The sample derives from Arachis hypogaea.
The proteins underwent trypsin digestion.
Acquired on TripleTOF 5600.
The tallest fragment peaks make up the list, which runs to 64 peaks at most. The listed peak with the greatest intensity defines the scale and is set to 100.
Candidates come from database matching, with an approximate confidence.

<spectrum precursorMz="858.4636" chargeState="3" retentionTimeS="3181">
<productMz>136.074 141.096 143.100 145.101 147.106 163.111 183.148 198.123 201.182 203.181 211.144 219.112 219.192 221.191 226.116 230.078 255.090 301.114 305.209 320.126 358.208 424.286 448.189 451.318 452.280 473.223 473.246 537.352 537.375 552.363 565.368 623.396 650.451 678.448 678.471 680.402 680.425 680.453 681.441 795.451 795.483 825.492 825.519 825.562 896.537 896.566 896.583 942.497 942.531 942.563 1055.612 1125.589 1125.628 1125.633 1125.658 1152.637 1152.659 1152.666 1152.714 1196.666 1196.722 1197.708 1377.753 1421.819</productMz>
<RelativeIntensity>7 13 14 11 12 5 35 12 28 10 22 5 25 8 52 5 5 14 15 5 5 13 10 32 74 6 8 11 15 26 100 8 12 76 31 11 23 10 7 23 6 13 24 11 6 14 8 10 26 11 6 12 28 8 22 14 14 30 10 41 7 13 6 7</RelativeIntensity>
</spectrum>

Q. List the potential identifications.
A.
#1 [+304.2054]-FLIFANDAPQPLFDGATK[+304.2054] | high, 99%

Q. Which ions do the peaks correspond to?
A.
  183.148 internal-PL-CO
  211.144 internal-PL
  219.112 internal-FA
  230.078 internal-ND
  301.114 internal-AND
  320.126 internal-FDG
  424.286 a1
  451.318 y1
  452.280 b1
  537.375 a2
  552.363 y2
  565.368 b2
  623.396 y3
  650.451 a3
  678.448 b3
  680.425 y4
  795.451 y5
  825.519 b4
  896.566 b5
  942.531 y6
  1055.612 y7
  1125.628 b7
  1152.659 y8
  1196.666 b8
  1377.753 y10

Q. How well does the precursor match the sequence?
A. The expected m/z is 858.4790, making the error -17.9 ppm.

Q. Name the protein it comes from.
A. Protein SIEVE ELEMENT OCCLUSION B (DS421_19g660000, A0A6B9V9X0), residues 304 to 321 (shared; other genes: 1).

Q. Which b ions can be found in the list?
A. b1, b2, b3, b4, b5, b7 and b8.

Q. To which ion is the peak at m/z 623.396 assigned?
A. It is y3 at m/z 623.396: the last 3 residues (ATK), charge 1+.